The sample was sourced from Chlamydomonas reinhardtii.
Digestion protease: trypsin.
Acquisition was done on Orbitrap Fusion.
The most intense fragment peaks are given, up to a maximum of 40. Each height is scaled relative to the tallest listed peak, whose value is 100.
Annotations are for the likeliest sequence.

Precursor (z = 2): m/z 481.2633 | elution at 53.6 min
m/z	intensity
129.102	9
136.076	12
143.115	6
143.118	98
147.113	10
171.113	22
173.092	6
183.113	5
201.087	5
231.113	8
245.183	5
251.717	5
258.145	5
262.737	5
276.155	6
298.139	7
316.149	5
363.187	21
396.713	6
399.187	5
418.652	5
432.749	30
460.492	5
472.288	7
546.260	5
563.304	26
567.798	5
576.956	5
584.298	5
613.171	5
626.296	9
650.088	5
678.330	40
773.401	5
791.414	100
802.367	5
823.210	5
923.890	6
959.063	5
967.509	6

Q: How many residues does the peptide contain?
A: 9 amino acid residues.

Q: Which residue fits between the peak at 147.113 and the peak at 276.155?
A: Taking the difference yields 129.042, in agreement with glutamate (E), residue mass 129.043.

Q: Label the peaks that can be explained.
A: 129.102: y1-H2O, 143.118: a2, 147.113: y1, 171.113: b2, 258.145: y2-H2O, 276.155: y2, 298.139: LDS-H2O internal, 316.149: LDS internal, 363.187: y3, 563.304: y5, 678.330: y6, 773.401: y7-H2O, 791.414: y7

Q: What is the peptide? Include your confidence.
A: {"AVLDSLSEK": "very high"}

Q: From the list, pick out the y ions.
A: y1, y2, y3, y5, y6 and y7.

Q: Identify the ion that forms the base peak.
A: m/z 791.414 corresponds to y7, i.e. the last 7 residues (LDSLSEK), charge 1+.